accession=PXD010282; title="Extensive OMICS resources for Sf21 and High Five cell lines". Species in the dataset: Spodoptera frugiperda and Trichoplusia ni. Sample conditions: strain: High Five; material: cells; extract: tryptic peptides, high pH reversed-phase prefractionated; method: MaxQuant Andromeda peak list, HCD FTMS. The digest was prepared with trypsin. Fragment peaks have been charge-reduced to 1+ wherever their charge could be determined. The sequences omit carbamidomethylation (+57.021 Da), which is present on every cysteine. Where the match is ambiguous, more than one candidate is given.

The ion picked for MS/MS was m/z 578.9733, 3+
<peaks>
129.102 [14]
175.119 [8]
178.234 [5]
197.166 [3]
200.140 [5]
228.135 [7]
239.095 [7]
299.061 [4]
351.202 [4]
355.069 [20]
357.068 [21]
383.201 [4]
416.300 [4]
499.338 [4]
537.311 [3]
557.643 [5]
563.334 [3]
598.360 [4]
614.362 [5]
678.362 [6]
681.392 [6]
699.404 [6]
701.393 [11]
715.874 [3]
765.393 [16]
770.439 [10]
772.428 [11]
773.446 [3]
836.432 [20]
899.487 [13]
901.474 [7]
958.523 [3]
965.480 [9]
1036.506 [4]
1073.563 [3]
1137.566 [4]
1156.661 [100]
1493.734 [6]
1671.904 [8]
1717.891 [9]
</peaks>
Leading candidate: KINLETAEASDM[Oxidation]IKR
Match confidence: 0.99
Modified residues: oxidation on M12
Elemental formula: C72H127N21O26S
Calculated monoisotopic mass: 1733.8982 Da
Error: -0.1 ppm
Backbone bonds with an ion: 10 of 14
Protein's organism: Trichoplusia ni
Precursor neutral mass: 1733.898 Da
Order not fixed by the main ion series: K1-I2, N3-E5, I13-K14
Ions assigned: y1 175.119, y3 416.300, y4 563.334, y5 678.362, y6 765.393, y6++ 383.201, y7 836.432, y8 965.480, y9 1036.506, y10 1137.566, y13 1493.734, b5 598.360, b6 699.404, b7 770.439, b8 899.487, y3-NH3++ 200.140, y4-CH4SO 499.338, y5-CH4SO 614.362, y6-CH4SO 701.393, y6-CH4SO++ 351.202, y8-CH4SO 901.474, y10-CH4SO 1073.563, b6-H2O 681.392, parent-CH4SO+++ 557.643